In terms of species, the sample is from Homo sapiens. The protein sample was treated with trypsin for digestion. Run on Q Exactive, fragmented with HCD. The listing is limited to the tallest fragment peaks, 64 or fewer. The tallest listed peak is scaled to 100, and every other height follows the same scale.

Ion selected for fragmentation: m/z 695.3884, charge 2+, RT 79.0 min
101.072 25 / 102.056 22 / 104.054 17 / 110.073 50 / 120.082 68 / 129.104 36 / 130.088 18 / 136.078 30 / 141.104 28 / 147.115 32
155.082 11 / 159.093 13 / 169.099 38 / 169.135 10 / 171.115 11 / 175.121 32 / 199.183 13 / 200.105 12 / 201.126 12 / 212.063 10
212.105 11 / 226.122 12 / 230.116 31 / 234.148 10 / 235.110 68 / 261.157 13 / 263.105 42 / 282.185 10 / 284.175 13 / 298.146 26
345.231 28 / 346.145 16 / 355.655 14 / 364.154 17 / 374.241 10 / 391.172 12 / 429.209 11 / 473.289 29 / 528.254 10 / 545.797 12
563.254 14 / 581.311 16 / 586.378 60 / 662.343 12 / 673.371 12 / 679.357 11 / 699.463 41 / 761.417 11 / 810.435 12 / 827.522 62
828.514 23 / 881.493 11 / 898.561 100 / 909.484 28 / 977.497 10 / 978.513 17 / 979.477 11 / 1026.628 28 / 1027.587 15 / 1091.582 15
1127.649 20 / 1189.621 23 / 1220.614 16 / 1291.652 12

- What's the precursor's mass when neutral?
  Using (m/z − 1.00728) × 2, the mass is 1388.762 Da.

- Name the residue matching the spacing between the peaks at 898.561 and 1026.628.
  The gap is 128.067, which matches glutamine (Q), residue mass 128.059.

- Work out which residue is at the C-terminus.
  Arginine (R).

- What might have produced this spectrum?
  {"DFTQAQILQGLR": "confident, 99%"}

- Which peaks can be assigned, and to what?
  immonium Q = 101.072, immonium F = 120.082, int(GL) = 171.115, y1 = 175.121, int(QA) = 200.105, int(TQ-18) = 212.105, int(TQ) = 230.116, a2 = 235.110, b2 = 263.105, y3 = 345.231, b3-18 = 346.145, b3 = 364.154, y4 = 473.289, b5 = 563.254, y5 = 586.378, y6 = 699.463, y7 = 827.522, y8 = 898.561, y9 = 1026.628

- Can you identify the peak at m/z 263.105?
  The ion observed at m/z 263.105 is b2. It represents the first 2 residues (DF), charge 1+.

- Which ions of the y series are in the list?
  y1, y3, y4, y5, y6, y7, y8 and y9.

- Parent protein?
  NBAS subunit of NRZ tethering complex (NBAS, A2RRP1), residues 1641 to 1652.

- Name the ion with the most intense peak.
  What appears at m/z 898.561 is y8, namely the last 8 residues (AQILQGLR), charge 1+.